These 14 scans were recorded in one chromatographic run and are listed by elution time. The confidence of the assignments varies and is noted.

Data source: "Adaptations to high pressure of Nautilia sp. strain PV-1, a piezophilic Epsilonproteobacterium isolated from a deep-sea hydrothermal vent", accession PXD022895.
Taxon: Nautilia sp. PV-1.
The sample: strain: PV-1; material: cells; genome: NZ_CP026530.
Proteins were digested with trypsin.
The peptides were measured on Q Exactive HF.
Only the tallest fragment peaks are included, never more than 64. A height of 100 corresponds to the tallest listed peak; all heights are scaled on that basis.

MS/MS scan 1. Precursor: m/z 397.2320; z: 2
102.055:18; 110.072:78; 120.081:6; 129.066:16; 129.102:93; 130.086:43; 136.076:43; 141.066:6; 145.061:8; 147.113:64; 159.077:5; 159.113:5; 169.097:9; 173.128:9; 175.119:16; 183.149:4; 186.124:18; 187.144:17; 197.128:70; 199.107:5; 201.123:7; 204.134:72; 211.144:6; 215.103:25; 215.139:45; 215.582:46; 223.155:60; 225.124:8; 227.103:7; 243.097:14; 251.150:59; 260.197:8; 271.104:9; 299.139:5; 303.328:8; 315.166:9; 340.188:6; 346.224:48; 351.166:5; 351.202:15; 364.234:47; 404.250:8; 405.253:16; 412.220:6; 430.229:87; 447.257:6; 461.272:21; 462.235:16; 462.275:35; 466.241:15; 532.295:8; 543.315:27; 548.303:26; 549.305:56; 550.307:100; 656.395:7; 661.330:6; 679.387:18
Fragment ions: 147.113 [y1] | 204.134 [y2] | 430.229 [y4] | 543.315 [y5] | 656.395 [y6] | 251.150 [b2] | 364.234 [b3] | 129.102 [y1-H2O] | 130.086 [y1-NH3] | 186.124 [y2-H2O] | 315.166 [y3-H2O] | 412.220 [y4-H2O] | 346.224 [b3-H2O] | 223.155 [a2] | 183.149 [internal IP-CO] | 199.107 [internal PE-CO] | 211.144 [internal IP] | 227.103 [internal PE] | 340.188 [internal IPE] | 102.055 [imm(E)] | 110.072 [imm(H)]
Likeliest peptide: HLIPEGK
Match confidence: 0.98
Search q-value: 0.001

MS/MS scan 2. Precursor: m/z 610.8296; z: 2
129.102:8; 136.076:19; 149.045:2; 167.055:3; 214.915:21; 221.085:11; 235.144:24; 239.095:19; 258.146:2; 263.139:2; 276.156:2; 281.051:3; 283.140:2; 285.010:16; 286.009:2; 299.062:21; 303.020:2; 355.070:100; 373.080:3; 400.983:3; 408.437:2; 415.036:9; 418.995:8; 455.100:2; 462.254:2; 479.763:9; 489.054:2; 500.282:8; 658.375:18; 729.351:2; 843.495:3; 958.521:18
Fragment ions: 276.156 [y2] | 462.254 [y4] | 658.375 [y6] | 843.495 [y8] | 958.521 [y9] | 479.763 [y9^2+] | 263.139 [b2] | 129.102 [y1-H2O] | 258.146 [y2-H2O] | 235.144 [a2] | 136.076 [imm(Y)]
Likeliest peptide: YVDGKPVSVEK
Match confidence: 0.99
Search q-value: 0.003

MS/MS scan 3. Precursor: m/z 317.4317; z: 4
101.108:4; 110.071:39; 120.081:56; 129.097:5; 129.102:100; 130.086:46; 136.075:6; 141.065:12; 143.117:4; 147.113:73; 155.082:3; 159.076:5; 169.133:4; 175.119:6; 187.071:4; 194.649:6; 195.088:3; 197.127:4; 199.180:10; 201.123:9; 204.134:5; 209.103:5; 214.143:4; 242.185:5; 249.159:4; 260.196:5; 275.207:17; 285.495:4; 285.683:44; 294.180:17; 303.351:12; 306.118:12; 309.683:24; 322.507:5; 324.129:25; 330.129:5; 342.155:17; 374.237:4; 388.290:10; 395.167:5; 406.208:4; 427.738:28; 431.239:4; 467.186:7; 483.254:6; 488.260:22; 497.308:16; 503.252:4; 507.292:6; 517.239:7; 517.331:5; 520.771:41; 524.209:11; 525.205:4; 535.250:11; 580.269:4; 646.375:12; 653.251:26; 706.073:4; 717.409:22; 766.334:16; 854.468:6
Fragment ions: 147.113 [y1] | 275.207 [y2] | 388.290 [y3] | 194.649 [y3^2+] | 517.331 [y4] | 646.375 [y5] | 717.409 [y6] | 854.468 [y7] | 427.738 [y7^2+] | 285.495 [y7^3+] | 520.771 [y9^2+] | 129.102 [y1-H2O] | 130.086 [y1-NH3] | 483.254 [y8-H2O^2+] | 199.180 [a2] | 306.118 [internal GEH-H2O] | 324.129 [internal GEH] | 330.129 [internal AEE] | 395.167 [internal GEHA] | 467.186 [internal EHAE] | 101.108 [imm(K)] | 110.071 [imm(H)]
Likeliest peptide: ILGEHAEEIKK
Match confidence: 0.99
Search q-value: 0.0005

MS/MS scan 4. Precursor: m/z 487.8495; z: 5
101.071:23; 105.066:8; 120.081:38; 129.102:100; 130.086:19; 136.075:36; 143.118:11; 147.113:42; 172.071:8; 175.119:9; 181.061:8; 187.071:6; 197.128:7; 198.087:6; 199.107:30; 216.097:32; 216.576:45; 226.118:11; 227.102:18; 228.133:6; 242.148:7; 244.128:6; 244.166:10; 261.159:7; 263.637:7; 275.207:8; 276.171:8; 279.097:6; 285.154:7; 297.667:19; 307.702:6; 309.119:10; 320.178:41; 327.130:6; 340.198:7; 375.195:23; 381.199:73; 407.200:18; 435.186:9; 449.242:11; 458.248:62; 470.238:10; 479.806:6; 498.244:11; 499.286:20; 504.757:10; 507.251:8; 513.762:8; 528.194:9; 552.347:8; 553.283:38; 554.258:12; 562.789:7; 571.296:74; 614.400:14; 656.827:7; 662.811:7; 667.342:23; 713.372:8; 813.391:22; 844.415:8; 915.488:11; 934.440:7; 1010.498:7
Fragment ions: 147.113 [y1] | 275.207 [y2] | 614.400 [y5] | 307.702 [y5^2+] | 915.488 [y8] | 458.248 [y8^2+] | 571.296 [y10^2+] | 381.199 [y10^3+] | 656.827 [y12^2+] | 713.372 [y13^2+] | 276.171 [b2] | 554.258 [b4] | 667.342 [b5] | 1010.498 [b8] | 129.102 [y1-H2O] | 130.086 [y1-NH3] | 449.242 [y8-H2O^2+] | 513.762 [y9-H2O^2+] | 553.283 [b9-H2O^2+] | 172.071 [internal GN] | 187.071 [internal EG] | 198.087 [internal QS-H2O] | 199.107 [internal PE-CO] | 216.097 [internal QS] | 227.102 [internal PE] | 242.148 [internal LQ] | 244.128 [internal KD] | 279.097 [internal DY] | 285.154 [internal IGN] | 340.198 [internal KPN] | 528.194 [internal PEGED] | 101.071 [imm(Q)] | 120.081 [imm(F)] | 136.075 [imm(Y)]
Likeliest peptide: FKDYLQSQIGNPEGEDKPNKK
Match confidence: 0.99
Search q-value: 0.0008

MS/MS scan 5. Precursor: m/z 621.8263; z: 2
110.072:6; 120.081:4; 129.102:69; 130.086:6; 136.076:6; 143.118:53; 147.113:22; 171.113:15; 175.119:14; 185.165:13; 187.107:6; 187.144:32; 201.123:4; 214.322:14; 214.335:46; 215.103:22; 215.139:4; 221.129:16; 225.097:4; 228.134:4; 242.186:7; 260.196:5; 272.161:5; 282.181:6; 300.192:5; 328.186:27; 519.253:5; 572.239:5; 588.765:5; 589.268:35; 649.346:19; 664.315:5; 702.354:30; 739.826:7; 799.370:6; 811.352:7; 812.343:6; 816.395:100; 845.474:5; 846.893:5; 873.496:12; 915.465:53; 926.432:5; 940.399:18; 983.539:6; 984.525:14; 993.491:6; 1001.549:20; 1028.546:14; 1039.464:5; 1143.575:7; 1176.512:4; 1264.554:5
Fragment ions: 175.119 [y1] | 589.268 [y5] | 702.354 [y6] | 816.395 [y7] | 915.465 [y8] | 1028.546 [y9] | 1143.575 [y10] | 215.103 [b2] | 328.186 [b3] | 572.239 [y5-NH3] | 799.370 [y7-NH3] | 187.107 [a2] | 300.192 [a3]
Likeliest peptide: VDIVNINNGER
Match confidence: 0.99
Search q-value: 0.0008

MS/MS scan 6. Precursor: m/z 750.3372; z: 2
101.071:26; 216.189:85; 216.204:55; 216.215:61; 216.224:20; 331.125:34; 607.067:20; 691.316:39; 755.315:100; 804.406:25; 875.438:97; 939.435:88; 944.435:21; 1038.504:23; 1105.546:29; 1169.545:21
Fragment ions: 755.315 [y7] | 939.435 [y9] | 1038.504 [y10] | 1169.545 [y11] | 331.125 [b3] | 691.316 [y7-CH4SO] | 804.406 [y8-CH4SO] | 875.438 [y9-CH4SO] | 1105.546 [y11-CH4SO] | 101.071 [imm(Q)]
Likeliest peptide: DSQMVAIGM(+15.99)GMTSR
Match confidence: 0.45
Competing matches: DSQMVAIGMGM(+15.99)TSR, 0.40
Positional isomers that this scan does not fully resolve.

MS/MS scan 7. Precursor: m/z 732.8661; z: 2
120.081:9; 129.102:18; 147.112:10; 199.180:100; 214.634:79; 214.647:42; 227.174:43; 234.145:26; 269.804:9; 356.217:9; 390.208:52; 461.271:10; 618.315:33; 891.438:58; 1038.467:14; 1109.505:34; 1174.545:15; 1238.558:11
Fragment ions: 147.112 [y1] | 234.145 [y2] | 461.271 [y4] | 891.438 [y8] | 1038.467 [y9] | 1109.505 [y10] | 1238.558 [y11] | 227.174 [b2] | 356.217 [b3] | 129.102 [y1-H2O] | 1174.545 [y11-CH4SO] | 199.180 [a2]
Likeliest peptide: LLEAM(+15.99)SDDLNISK
Match confidence: 0.99
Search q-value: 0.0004

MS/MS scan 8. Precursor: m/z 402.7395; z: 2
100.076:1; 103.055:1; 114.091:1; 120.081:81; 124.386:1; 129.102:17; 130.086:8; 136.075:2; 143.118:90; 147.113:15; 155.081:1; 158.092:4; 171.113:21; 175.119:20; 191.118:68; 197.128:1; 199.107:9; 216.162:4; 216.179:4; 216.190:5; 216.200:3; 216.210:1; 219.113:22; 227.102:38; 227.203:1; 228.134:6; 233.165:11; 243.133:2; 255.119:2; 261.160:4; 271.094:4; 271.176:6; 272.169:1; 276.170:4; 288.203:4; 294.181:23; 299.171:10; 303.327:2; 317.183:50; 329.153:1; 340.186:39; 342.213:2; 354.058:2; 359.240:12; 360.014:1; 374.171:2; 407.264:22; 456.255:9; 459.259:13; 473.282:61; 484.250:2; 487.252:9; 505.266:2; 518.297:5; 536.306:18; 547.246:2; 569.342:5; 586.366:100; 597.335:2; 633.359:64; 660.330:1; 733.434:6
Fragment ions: 175.119 [y1] | 288.203 [y2] | 359.240 [y3] | 473.282 [y4] | 586.366 [y5] | 733.434 [y6] | 219.113 [b2] | 158.092 [y1-NH3] | 271.176 [y2-NH3] | 342.213 [y3-NH3] | 456.255 [y4-NH3] | 569.342 [y5-NH3] | 191.118 [a2] | 228.134 [internal LN] | 233.165 [internal FL-CO] | 261.160 [internal FL] | 299.171 [internal LNA] | 120.081 [imm(F)]
Likeliest peptide: AFLNALR
Match confidence: 0.99
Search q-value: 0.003

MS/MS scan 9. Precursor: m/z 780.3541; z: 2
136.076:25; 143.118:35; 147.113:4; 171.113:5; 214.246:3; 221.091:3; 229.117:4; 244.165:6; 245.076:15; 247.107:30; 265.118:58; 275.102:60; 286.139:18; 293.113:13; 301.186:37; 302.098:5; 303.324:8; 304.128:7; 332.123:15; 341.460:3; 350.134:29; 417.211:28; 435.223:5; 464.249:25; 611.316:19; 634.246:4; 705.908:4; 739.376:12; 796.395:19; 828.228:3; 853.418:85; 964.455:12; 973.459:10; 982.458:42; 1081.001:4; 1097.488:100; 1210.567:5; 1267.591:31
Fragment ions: 147.113 [y1] | 244.165 [y2] | 301.186 [y3] | 464.249 [y4] | 611.316 [y5] | 739.376 [y7] | 796.395 [y8] | 853.418 [y9] | 982.458 [y10] | 1097.488 [y11] | 1210.567 [y12] | 1267.591 [y13] | 293.113 [b2] | 350.134 [b3] | 964.455 [y10-H2O] | 275.102 [b2-H2O] | 332.123 [b3-H2O] | 265.118 [a2] | 143.118 [internal GI-CO] | 171.113 [internal GI] | 221.091 [internal YG] | 229.117 [internal ID] | 245.076 [internal DE] | 286.139 [internal GID] | 302.098 [internal DEG] | 136.076 [imm(Y)]
Likeliest peptide: EYGIDEGGGAFYGPK
Match confidence: 0.99
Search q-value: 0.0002

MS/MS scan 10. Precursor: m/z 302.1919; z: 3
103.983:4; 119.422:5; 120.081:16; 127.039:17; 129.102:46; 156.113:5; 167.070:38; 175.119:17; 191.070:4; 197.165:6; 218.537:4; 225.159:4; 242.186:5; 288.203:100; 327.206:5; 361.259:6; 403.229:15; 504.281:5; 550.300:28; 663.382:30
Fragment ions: 175.119 [y1] | 288.203 [y2] | 403.229 [y3] | 550.300 [y4] | 663.382 [y5] | 242.186 [b2] | 225.159 [b2-NH3] | 504.281 [internal KLFD] | 120.081 [imm(F)]
Likeliest peptide: IKLFDLR
Match confidence: 0.99
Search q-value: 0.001

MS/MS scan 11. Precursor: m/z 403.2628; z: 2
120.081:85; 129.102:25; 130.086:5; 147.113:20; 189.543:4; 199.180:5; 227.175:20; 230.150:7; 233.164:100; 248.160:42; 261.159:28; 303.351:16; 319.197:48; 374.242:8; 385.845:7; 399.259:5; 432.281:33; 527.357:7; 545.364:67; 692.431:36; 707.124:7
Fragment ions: 147.113 [y1] | 248.160 [y2] | 319.197 [y3] | 432.281 [y4] | 545.364 [y5] | 692.431 [y6] | 261.159 [b2] | 374.242 [b3] | 129.102 [y1-H2O] | 130.086 [y1-NH3] | 230.150 [y2-H2O] | 527.357 [y5-H2O] | 233.164 [a2] | 199.180 [internal LL-CO] | 227.175 [internal LL] | 399.259 [internal LLAT] | 120.081 [imm(F)]
Likeliest peptide: LFLLATK
Match confidence: 0.99
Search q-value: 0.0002

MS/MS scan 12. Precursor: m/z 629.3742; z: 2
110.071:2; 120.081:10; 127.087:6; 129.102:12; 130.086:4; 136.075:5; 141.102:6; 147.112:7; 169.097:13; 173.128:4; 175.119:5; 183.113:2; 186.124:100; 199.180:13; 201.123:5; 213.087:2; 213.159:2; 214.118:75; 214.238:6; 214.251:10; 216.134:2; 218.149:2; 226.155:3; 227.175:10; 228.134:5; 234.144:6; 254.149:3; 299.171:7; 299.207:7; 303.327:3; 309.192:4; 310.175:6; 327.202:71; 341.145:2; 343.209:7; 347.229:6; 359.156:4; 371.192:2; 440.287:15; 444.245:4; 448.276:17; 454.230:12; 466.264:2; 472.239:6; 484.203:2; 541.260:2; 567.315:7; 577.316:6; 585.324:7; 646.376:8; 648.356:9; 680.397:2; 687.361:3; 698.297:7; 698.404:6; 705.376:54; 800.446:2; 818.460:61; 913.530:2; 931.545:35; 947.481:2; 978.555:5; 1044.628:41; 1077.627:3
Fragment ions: 147.112 [y1] | 234.144 [y2] | 347.229 [y3] | 448.276 [y4] | 577.316 [y5] | 648.356 [y6] | 705.376 [y7] | 818.460 [y8] | 931.545 [y9] | 1044.628 [y10] | 214.118 [b2] | 327.202 [b3] | 440.287 [b4] | 129.102 [y1-H2O] | 130.086 [y1-NH3] | 216.134 [y2-H2O] | 687.361 [y7-H2O] | 800.446 [y8-H2O] | 913.530 [y9-H2O] | 309.192 [b3-H2O] | 310.175 [b3-NH3] | 186.124 [a2] | 299.207 [a3] | 173.128 [internal LS-CO] | 183.113 [internal LS-H2O] | 199.180 [internal LI-CO] | 201.123 [internal LS] | 213.159 [internal VL] | 227.175 [internal LI] | 359.156 [internal GAET] | 371.192 [internal IGAE]
Likeliest peptide: NVLIIGAETLSK
Match confidence: 0.99
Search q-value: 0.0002

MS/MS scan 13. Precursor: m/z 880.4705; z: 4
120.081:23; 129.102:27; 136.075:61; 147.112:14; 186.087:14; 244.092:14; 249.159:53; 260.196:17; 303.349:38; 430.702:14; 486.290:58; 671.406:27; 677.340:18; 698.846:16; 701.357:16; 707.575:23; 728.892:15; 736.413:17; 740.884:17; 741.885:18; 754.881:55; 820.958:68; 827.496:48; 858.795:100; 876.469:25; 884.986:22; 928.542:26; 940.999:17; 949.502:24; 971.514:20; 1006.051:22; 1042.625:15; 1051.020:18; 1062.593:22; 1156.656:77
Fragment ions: 147.112 [y1] | 260.196 [y2] | 486.290 [y4] | 671.406 [y6] | 827.496 [y8] | 928.542 [y9] | 1156.656 [y11] | 820.958 [y16^2+] | 884.986 [y17^2+] | 949.502 [y18^2+] | 1006.051 [y19^2+] | 1062.593 [y20^2+] | 876.469 [y24^3+] | 754.881 [b12^2+] | 129.102 [y1-H2O] | 940.999 [y18-NH3^2+] | 249.159 [a2] | 186.087 [internal QG] | 244.092 [internal NE] | 120.081 [imm(F)] | 136.075 [imm(Y)]
Likeliest peptide: YLKDDKELNEFLIEQGINSIDITGVGKPELK
Match confidence: 0.90
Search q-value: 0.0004

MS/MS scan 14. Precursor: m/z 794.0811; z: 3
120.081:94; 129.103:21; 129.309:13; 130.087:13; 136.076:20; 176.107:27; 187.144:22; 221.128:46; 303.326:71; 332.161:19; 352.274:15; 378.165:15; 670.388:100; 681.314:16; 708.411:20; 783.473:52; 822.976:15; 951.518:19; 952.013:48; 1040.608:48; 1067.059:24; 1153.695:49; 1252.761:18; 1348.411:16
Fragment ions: 670.388 [y6] | 783.473 [y7] | 1040.608 [y9] | 1153.695 [y10] | 1252.761 [y11] | 708.411 [y12^2+] | 951.518 [y16^2+] | 332.161 [b3-H2O] | 221.128 [a2] | 378.165 [internal DYV] | 120.081 [imm(F)] | 136.076 [imm(Y)]
Likeliest peptide: FTTEEEIDYVIEKLPGIVER
Match confidence: 0.90
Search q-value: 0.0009